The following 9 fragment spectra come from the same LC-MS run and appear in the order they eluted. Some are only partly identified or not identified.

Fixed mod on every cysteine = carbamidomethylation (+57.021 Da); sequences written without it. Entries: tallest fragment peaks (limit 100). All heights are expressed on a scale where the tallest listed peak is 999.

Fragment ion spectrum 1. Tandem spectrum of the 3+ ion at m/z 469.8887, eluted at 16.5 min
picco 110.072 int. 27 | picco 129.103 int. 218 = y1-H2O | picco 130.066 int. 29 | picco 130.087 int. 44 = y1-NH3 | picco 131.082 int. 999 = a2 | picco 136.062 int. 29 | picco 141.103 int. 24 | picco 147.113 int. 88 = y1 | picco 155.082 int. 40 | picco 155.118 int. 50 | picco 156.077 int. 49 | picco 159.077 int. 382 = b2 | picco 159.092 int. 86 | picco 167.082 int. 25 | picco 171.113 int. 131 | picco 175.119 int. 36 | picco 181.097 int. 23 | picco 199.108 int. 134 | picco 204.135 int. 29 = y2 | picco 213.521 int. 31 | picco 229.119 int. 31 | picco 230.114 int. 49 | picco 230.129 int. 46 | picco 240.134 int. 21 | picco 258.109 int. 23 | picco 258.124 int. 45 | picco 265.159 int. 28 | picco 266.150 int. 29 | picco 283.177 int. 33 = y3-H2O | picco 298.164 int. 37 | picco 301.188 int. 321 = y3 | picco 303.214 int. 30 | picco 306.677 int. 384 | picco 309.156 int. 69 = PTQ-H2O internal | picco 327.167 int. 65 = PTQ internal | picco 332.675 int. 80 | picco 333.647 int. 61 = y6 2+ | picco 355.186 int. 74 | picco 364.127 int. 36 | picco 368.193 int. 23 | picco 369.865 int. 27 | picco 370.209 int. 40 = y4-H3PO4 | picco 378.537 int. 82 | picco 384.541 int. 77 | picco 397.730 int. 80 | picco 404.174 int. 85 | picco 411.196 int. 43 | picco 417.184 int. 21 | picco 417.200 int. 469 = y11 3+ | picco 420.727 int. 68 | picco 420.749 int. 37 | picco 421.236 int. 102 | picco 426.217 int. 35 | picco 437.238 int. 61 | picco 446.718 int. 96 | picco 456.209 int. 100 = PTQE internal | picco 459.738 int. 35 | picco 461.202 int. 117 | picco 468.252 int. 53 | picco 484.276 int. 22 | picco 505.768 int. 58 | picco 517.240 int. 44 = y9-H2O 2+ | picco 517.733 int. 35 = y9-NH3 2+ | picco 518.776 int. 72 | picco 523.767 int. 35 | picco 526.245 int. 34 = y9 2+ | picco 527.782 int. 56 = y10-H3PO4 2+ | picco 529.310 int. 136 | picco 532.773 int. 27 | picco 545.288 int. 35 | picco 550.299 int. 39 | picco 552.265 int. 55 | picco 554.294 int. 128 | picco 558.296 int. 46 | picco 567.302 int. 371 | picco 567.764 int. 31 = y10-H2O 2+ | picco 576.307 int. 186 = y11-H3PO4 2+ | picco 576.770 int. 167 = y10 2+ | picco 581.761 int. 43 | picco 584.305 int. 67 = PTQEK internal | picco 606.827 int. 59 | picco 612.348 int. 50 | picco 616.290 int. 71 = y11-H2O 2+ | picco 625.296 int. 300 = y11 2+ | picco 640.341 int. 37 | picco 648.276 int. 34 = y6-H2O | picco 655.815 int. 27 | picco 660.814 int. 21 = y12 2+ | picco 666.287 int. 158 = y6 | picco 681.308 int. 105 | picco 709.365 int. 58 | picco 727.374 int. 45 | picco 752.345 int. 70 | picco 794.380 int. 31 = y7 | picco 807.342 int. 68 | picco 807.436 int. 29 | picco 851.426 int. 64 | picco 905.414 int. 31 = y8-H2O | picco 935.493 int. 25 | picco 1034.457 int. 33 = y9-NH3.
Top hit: SAPTQEKPTS[Phospho]PGK
Reliability: probable
Other candidates: none close
Share of listed intensity explained: 49%
Cleavage: one end was not made by the enzyme

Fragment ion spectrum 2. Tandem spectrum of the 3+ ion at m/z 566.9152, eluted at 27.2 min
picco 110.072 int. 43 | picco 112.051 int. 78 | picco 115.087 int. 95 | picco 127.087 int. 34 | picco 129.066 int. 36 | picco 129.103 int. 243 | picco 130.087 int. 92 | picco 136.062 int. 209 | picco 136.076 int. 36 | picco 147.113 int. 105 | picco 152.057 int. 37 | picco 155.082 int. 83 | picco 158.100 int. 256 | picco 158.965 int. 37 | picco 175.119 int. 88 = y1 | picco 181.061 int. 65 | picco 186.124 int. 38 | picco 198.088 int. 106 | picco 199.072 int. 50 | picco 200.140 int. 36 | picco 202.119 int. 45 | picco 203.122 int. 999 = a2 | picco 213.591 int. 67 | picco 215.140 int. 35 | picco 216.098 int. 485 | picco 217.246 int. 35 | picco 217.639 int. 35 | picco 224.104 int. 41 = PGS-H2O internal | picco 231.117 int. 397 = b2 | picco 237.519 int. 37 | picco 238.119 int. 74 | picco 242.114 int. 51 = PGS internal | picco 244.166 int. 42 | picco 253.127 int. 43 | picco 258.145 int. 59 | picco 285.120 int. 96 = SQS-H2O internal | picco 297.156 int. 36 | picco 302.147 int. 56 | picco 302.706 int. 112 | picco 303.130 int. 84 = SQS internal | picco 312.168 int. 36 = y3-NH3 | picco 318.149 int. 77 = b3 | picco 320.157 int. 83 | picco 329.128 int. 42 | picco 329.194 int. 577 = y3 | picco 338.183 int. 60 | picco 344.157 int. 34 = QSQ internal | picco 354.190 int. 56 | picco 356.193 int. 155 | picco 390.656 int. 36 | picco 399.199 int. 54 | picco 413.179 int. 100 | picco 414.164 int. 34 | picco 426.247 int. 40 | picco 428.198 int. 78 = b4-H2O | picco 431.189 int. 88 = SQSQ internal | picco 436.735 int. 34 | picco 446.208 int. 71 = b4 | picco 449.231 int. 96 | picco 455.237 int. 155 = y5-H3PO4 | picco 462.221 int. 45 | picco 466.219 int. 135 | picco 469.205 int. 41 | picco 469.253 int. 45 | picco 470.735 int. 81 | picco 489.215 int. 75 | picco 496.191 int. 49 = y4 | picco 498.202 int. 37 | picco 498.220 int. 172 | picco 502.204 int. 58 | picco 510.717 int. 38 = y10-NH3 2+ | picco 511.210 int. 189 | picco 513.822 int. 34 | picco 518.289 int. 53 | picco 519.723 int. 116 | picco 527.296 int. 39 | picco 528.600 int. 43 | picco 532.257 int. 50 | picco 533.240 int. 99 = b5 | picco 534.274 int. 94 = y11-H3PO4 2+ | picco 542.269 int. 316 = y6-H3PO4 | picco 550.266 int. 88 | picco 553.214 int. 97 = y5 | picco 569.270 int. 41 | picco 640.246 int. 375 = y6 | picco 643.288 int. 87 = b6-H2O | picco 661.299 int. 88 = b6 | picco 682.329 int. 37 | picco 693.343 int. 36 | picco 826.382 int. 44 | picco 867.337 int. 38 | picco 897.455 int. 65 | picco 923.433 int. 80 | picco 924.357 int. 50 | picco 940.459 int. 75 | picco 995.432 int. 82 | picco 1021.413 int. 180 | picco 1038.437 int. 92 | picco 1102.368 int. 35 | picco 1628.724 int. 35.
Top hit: MVSQSQPGSRSGS[Phospho]PGR selected as M+1
Reliability: probable
Other candidates: none close
Share of listed intensity explained: 41%

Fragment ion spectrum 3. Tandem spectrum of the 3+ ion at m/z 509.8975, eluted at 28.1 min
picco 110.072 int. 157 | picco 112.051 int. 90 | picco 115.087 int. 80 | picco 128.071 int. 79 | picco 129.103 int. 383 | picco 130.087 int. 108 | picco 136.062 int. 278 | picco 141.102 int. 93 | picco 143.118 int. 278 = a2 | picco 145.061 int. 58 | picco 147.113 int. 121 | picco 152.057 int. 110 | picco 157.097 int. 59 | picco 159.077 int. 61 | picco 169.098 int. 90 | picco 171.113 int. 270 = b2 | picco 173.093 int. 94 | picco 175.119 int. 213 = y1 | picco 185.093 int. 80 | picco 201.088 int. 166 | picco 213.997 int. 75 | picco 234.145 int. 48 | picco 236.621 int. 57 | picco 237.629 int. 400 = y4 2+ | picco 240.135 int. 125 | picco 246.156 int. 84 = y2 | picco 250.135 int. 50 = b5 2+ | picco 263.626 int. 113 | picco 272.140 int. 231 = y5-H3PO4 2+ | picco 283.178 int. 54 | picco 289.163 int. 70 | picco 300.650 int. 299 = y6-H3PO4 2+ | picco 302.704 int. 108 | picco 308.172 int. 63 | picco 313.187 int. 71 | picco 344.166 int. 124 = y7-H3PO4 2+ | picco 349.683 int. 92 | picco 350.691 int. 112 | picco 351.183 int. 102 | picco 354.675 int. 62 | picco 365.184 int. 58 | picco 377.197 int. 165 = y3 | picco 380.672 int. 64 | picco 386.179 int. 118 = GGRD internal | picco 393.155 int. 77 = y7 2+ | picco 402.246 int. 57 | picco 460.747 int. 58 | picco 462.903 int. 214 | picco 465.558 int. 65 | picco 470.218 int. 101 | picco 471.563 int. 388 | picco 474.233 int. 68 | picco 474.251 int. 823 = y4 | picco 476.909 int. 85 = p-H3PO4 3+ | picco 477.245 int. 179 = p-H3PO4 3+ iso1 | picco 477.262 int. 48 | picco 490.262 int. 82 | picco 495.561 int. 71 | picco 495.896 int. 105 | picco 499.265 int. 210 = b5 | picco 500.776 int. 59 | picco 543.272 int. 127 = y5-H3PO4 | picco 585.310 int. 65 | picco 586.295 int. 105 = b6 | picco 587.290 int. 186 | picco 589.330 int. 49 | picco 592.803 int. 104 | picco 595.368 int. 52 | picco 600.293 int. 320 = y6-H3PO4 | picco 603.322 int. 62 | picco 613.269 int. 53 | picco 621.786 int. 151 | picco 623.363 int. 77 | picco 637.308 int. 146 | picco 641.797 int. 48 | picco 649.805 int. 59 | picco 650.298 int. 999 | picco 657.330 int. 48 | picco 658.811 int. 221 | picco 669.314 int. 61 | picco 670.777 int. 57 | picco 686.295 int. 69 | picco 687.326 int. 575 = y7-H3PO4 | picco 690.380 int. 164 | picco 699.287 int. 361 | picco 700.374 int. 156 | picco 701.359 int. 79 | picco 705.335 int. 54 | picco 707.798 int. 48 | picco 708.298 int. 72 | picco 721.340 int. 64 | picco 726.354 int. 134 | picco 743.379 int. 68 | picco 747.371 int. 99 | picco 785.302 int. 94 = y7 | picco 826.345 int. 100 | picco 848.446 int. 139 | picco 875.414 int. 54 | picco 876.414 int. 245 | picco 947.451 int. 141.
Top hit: LGGRDSRSGS[Phospho]PMAR selected as M+1
Reliability: favoured
Other candidates: none close

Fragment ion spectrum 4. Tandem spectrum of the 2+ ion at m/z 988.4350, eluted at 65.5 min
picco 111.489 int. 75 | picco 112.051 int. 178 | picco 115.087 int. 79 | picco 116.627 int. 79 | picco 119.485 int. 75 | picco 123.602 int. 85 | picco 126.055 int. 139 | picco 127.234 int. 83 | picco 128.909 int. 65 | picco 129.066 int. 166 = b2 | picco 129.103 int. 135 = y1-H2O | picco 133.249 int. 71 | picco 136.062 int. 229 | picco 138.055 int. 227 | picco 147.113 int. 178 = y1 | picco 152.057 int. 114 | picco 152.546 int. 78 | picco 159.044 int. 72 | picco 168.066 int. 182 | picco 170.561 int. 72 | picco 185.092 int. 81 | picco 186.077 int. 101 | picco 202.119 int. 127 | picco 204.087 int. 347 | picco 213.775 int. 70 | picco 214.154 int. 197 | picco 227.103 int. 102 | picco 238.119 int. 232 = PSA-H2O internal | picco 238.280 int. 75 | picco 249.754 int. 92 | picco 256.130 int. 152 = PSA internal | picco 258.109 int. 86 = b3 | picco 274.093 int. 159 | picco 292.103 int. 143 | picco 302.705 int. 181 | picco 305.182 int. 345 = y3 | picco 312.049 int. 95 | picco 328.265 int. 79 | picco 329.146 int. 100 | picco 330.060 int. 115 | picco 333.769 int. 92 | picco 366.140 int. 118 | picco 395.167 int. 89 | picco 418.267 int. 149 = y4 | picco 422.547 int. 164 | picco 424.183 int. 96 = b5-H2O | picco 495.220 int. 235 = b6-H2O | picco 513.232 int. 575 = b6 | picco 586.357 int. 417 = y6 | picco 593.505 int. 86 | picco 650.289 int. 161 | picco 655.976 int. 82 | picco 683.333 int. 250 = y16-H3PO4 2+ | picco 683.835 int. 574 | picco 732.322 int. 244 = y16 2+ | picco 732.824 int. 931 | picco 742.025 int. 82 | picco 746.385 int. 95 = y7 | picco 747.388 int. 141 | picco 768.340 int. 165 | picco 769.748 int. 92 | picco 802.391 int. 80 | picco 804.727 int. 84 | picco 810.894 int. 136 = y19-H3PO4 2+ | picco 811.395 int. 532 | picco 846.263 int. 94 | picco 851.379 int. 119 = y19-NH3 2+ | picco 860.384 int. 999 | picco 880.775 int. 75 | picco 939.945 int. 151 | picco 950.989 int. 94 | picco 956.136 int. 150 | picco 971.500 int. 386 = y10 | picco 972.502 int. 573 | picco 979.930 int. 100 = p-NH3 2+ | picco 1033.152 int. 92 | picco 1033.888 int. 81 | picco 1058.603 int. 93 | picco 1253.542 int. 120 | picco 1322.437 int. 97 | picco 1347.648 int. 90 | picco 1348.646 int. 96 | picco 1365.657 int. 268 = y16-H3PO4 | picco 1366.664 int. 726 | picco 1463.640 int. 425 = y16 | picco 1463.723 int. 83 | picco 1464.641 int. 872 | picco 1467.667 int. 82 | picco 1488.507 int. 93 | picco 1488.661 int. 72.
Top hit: GAEPSAPGGGGS[Phospho]PGACPALGTK
Reliability: probable
Other candidates: none close
Share of listed intensity explained: 28%
Cleavage: one end was not made by the enzyme

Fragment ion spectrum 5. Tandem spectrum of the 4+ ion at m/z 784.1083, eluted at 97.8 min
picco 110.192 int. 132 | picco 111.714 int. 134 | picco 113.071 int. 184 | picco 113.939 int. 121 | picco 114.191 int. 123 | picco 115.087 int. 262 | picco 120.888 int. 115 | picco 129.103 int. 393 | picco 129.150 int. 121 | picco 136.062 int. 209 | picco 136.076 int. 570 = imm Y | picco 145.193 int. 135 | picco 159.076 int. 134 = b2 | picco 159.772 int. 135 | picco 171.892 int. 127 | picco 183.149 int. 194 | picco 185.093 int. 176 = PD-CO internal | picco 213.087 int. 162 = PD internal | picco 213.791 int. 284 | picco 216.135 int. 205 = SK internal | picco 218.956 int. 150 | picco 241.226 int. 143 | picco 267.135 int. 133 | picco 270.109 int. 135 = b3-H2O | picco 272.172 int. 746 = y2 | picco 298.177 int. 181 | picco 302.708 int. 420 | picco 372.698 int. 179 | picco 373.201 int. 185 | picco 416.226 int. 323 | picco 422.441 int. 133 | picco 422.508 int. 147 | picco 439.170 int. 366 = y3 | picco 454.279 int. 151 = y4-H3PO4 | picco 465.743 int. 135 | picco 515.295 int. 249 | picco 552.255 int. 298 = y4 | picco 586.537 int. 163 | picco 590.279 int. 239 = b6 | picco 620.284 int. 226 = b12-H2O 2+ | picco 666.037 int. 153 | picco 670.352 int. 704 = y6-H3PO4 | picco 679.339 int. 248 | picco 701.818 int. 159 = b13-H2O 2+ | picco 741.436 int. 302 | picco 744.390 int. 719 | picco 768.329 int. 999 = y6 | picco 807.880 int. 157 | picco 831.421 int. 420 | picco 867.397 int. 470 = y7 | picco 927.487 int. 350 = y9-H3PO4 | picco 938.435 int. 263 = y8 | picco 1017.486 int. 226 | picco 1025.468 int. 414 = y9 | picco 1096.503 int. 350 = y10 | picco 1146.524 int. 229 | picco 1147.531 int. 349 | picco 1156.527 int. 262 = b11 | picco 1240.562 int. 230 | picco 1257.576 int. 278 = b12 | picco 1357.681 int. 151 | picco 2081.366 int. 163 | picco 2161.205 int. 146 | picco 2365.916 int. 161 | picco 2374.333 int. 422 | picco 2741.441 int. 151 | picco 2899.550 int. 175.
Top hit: ASESSKPWPDATYGTGSASRASAVSELS[Phospho]PR selected as M+1
Reliability: probable
Other candidates: none close
Share of listed intensity explained: 44%

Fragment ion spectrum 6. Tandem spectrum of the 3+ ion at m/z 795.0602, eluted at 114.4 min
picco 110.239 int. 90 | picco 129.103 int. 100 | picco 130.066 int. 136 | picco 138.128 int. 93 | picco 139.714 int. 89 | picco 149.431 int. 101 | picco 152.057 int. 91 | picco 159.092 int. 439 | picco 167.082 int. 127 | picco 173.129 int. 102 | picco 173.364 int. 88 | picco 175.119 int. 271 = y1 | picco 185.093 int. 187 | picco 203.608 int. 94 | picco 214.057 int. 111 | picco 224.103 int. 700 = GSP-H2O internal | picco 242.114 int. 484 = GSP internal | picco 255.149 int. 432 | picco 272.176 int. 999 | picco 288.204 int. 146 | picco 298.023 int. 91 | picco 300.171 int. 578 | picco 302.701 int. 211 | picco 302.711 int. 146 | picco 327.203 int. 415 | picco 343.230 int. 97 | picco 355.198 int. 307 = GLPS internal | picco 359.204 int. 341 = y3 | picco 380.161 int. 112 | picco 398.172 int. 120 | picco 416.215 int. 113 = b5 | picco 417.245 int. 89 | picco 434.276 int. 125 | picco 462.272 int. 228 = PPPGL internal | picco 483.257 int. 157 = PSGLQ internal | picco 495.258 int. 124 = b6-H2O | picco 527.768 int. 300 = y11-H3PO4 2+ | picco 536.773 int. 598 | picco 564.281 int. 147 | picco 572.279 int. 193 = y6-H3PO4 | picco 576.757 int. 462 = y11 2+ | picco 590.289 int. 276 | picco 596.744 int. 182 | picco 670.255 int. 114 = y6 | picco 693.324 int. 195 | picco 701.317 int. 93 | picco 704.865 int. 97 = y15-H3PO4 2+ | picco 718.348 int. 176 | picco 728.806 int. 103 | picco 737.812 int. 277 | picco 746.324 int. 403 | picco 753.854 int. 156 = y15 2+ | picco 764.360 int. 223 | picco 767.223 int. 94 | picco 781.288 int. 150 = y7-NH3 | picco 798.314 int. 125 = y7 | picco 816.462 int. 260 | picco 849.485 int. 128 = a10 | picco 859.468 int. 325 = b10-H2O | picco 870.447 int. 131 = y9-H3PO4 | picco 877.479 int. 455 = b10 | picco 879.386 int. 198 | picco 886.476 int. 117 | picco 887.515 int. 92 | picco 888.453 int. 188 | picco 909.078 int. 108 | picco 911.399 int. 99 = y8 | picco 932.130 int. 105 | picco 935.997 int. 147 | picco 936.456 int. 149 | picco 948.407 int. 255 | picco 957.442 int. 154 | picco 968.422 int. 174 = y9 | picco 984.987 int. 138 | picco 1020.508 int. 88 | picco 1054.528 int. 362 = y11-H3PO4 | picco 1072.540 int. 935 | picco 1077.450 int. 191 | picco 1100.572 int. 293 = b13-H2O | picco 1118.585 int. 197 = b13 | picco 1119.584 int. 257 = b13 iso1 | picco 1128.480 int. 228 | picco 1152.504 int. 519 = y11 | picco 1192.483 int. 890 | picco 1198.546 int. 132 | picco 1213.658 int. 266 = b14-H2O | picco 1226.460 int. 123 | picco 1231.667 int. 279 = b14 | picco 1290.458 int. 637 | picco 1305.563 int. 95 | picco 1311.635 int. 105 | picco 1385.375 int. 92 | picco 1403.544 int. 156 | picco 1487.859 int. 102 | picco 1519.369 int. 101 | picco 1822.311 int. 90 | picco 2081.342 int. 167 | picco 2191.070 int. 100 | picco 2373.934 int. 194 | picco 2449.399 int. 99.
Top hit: LASGSPPPGLPSGLPSGLQSGS[Phospho]PSR
Reliability: favoured
Other candidates: LASGSPPPGLPSGLPSGLQS[Phospho]GSPSR - outside chance
Localization is not certain.

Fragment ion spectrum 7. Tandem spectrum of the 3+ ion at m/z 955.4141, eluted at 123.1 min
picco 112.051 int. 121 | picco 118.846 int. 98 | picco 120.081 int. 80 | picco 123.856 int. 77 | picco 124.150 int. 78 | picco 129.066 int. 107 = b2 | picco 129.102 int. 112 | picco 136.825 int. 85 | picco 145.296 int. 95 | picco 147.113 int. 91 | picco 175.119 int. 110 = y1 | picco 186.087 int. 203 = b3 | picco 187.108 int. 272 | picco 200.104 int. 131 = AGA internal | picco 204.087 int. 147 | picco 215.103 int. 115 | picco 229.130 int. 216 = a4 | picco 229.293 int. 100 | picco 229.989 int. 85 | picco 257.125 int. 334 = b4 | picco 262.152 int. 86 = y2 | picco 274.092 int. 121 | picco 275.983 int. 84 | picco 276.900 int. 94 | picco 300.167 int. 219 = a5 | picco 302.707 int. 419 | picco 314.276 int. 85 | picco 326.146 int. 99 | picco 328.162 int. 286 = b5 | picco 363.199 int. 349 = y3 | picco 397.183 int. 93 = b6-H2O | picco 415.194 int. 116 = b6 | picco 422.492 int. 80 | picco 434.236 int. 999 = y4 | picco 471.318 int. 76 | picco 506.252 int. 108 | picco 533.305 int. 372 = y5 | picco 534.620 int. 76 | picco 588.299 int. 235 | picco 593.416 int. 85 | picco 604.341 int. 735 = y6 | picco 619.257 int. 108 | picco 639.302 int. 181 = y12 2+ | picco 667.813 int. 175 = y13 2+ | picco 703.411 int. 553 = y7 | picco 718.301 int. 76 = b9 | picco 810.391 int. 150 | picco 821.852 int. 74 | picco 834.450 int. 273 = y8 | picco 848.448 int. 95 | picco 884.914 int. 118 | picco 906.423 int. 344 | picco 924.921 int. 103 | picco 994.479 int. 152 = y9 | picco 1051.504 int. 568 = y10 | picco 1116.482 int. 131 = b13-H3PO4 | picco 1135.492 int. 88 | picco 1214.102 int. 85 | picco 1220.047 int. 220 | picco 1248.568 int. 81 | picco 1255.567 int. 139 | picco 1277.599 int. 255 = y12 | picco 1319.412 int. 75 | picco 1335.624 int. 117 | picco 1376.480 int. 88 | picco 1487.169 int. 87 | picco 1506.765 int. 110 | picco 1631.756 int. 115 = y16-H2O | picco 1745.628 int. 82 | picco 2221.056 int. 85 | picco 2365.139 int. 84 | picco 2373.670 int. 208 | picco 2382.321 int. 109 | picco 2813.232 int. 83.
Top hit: GAGAASSTDS[Phospho]LDTLSN[Deamidated]GPEGCMVAVATSR selected as M+1
Reliability: uncertain
Other candidates: GAGAASSTDS[Phospho]LDTLSNGPEGCMVAVATSR selected as M+2 - outside chance; GAGAASSTDSLDT[Phospho]LSNGPEGCMVAVATSR selected as M+2 - outside chance

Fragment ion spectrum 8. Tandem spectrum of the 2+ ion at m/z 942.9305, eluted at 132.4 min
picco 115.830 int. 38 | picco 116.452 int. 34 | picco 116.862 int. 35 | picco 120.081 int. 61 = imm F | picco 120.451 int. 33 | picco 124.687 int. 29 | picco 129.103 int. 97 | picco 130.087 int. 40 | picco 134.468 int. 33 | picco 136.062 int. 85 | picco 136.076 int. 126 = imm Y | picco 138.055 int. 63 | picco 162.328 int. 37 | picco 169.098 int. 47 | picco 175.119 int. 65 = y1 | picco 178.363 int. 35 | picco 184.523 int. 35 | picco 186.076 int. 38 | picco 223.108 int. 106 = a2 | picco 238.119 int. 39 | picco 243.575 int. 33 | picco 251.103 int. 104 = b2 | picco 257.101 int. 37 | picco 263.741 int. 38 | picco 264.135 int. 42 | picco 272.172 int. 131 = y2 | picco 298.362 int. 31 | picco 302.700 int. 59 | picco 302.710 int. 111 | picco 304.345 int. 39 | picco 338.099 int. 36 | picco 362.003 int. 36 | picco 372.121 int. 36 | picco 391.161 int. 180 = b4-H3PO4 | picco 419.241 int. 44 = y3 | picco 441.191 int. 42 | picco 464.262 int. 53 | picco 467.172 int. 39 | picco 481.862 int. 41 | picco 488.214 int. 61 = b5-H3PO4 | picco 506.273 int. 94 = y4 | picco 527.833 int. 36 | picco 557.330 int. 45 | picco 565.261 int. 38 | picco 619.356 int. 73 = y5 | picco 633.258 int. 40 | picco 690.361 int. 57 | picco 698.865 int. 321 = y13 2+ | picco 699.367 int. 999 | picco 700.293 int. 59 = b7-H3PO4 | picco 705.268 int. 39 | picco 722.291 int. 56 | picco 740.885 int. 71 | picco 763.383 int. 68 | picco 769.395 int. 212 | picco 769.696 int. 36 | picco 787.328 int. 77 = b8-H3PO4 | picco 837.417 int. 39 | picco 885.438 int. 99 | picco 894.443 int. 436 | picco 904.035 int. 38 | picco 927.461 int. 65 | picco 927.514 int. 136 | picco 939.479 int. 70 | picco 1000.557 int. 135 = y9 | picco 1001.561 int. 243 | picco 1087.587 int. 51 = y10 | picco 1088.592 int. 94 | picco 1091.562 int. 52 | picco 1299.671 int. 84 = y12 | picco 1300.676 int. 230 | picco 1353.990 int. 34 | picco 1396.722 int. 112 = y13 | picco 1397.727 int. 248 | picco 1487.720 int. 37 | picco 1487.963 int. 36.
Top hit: SYGT[Phospho]PPDSPGNLLSFPR
Reliability: probable
Other candidates: none close
Share of listed intensity explained: 28%
Cleavage: one end was not made by the enzyme

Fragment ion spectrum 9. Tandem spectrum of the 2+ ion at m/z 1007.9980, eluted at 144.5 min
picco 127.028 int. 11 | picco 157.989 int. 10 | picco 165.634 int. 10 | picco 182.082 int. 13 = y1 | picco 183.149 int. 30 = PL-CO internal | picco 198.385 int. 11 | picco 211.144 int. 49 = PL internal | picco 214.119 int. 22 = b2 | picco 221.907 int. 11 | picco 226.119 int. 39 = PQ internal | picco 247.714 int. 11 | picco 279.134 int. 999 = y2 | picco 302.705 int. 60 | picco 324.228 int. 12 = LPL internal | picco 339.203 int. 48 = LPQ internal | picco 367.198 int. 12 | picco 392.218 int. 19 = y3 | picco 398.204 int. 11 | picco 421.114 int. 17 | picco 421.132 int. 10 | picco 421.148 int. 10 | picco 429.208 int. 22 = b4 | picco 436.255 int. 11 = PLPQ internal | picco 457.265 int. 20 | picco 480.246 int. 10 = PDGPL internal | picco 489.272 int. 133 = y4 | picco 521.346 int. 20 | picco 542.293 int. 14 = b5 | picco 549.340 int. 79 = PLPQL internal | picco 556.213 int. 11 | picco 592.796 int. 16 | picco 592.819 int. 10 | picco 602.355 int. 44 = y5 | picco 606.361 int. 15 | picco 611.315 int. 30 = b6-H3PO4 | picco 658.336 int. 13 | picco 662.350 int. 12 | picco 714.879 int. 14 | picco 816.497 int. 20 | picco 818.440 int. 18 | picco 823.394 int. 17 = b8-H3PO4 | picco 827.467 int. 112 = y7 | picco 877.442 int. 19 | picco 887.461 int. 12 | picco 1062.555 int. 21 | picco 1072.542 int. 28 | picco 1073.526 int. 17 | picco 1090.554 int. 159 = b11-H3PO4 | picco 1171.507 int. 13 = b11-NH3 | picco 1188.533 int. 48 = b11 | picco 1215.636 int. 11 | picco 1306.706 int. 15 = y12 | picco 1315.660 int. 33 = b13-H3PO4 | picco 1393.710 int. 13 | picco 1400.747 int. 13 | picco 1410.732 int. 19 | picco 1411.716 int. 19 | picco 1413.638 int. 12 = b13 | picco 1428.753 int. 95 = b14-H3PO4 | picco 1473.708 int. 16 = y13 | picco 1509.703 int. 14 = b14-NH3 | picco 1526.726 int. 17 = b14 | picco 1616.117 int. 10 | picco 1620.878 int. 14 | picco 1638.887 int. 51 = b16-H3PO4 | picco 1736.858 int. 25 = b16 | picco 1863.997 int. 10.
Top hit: NVSQLS[Phospho]PDGPLPQLPLPY
Reliability: secure
Other candidates: none close
Share of listed intensity explained: 80%
Cleavage: one end was not made by the enzyme

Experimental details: The sample under study is from Homo sapiens. The sample: material: brain tissue, hippocampal formation; clinical group: Alzheimer's disease (Braak stage III-IV); extract: Fe(III)-IMAC phosphopeptide enrichment. Enzyme used for proteolysis: trypsin. How were the spectra acquired? On Q Exactive HF, using HCD.